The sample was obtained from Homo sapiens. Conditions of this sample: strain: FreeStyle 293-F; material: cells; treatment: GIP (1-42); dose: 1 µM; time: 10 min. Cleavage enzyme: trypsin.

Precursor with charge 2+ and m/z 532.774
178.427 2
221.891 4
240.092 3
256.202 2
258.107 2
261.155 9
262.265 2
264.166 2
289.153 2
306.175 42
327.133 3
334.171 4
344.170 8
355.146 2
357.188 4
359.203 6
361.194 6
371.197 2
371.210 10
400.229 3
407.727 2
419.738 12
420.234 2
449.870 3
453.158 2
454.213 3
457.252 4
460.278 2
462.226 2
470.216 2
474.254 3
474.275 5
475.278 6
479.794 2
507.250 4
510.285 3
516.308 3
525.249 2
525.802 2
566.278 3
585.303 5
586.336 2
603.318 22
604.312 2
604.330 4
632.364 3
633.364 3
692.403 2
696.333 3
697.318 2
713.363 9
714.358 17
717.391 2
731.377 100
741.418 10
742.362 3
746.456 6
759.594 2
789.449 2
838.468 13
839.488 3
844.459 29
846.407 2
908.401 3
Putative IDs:
1. [Carbamidomethyl]-YIQELWR [85%]
Elemental formula: C50H73N13O13 | Monoisotopic mass: 1063.5451 Da | Explained intensity: 60% | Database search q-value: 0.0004
Peak assignments: int QE (258.107), a(2) (306.175), b(2) (334.171), y(2)-NH3 (344.170), y(5)-H2O^2+ (357.188), y(2) (361.194), y(3)-NH3 (457.252), b(3) (462.226), y(3) (474.275), y(4)-H2O (585.303), y(4) (603.318), y(5)-H2O (713.363), y(5)-NH3 (714.358), y(5) (731.377), y(6) (844.459)